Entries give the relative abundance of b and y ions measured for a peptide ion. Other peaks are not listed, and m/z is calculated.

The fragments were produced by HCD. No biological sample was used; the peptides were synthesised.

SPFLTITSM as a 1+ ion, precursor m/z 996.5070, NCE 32
150.058 ... 3 y1
185.092 ... 19 b2
237.090 ... 6 y2
332.160 ... 100 b3
338.138 ... 8 y3
445.245 ... 46 b4
546.292 ... 49 b5
659.376 ... 10 b6
760.424 ... 7 b7
847.456 ... 2 b8

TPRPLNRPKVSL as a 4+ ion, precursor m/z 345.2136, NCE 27
132.102 ... 8 y1
178.108 ... 1 b3++
219.134 ... 9 y2
318.202 ... 1 y3
341.882 ... 2 y9+++
354.217 ... 1 b9+++
355.209 ... 1 b3
387.240 ... 1 b10+++
393.916 ... 4 y10+++
407.251 ... 2 y7++
416.251 ... 2 b11+++
418.248 ... 1 b7++
426.266 ... 100 y11+++
463.793 ... 1 y8++
512.319 ... 4 y9++
530.822 ... 4 b9++
543.350 ... 1 y5
565.346 ... 2 b5
580.357 ... 1 b10++

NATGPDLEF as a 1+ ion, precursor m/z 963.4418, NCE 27
186.087 ... 12 b2
287.135 ... 16 b3
295.129 ... 2 y2
344.156 ... 4 b4
408.213 ... 8 y3
441.209 ... 5 b5
556.236 ... 15 b6
620.293 ... 100 y5
669.320 ... 44 b7
677.314 ... 74 y6
778.362 ... 70 y7
798.363 ... 37 b8
849.399 ... 10 y8

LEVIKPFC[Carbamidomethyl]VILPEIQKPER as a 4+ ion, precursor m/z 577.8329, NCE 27
175.119 ... 2 y1
243.134 ... 61 b2
332.854 ... 1 y8+++
342.202 ... 9 b3
385.730 ... 2 y6++
401.214 ... 7 y3
455.286 ... 1 b4
494.270 ... 4 b8++
494.610 ... 1 y12+++
498.777 ... 45 y8++
529.309 ... 4 y4
543.804 ... 3 b9++
555.319 ... 20 y9++
575.983 ... 8 y14+++
600.346 ... 1 b10++
611.861 ... 17 y10++
618.682 ... 27 y15+++
656.376 ... 25 y16+++
657.368 ... 11 y5
661.396 ... 9 y11++
689.399 ... 100 y17+++
732.413 ... 34 y18+++
741.411 ... 3 y12++
770.452 ... 3 y6
814.945 ... 2 y13++
827.503 ... 1 b7
863.471 ... 40 y14++
899.495 ... 1 y7
927.519 ... 7 y15++
987.533 ... 3 b8
996.547 ... 25 y8
1086.602 ... 5 b9
1109.631 ... 5 y9
1199.686 ... 2 b10
1222.715 ... 1 y10

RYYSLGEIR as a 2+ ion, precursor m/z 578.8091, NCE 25
175.119 ... 14 y1
288.203 ... 100 y2
320.172 ... 1 b2
435.211 ... 1 b7++
474.267 ... 1 y4
483.235 ... 1 b3
491.753 ... 1 b8++
587.351 ... 1 y5
674.383 ... 1 y6
683.351 ... 3 b5
740.373 ... 2 b6
837.446 ... 3 y7
869.415 ... 63 b7
982.499 ... 8 b8
1000.510 ... 8 y8

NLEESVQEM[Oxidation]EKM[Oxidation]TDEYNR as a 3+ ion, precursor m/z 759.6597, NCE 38
175.119 ... 100 y1
228.134 ... 58 b2
289.162 ... 14 y2
357.177 ... 43 b3
452.225 ... 12 y3
581.268 ... 69 y4
696.295 ... 30 y5
797.342 ... 43 y6
929.421 ... 10 b8
944.378 ... 16 y7

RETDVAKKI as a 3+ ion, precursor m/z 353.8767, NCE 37
132.102 ... 2 y1
230.168 ... 1 y4++
260.197 ... 29 y2
279.702 ... 1 y5++
286.151 ... 17 b2
387.199 ... 18 b3
388.292 ... 7 y3
459.329 ... 7 y4
502.226 ... 100 b4
558.397 ... 1 y5
601.294 ... 7 b5
672.331 ... 4 b6
800.426 ... 2 b7

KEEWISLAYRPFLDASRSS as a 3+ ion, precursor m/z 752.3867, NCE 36
106.050 ... 2 y1
193.082 ... 5 y2
258.145 ... 19 b2
349.183 ... 2 y3
387.187 ... 18 b3
387.195 ... 18 b6++
436.215 ... 3 y4
490.246 ... 4 y9++
507.252 ... 85 y5
568.296 ... 4 y10++
573.267 ... 8 b4
622.279 ... 7 y6
638.838 ... 5 b10++
649.828 ... 8 y11++
685.347 ... 20 y12++
686.351 ... 11 b5
687.364 ... 2 b11++
735.363 ... 6 y7
741.889 ... 24 y13++
773.383 ... 2 b6
785.405 ... 100 y14++
841.947 ... 59 y15++
874.954 ... 2 b14++
882.432 ... 2 y8
886.467 ... 1 b7
934.986 ... 55 y16++
957.504 ... 2 b8
979.484 ... 26 y9
999.508 ... 64 y17++
1064.029 ... 51 y18++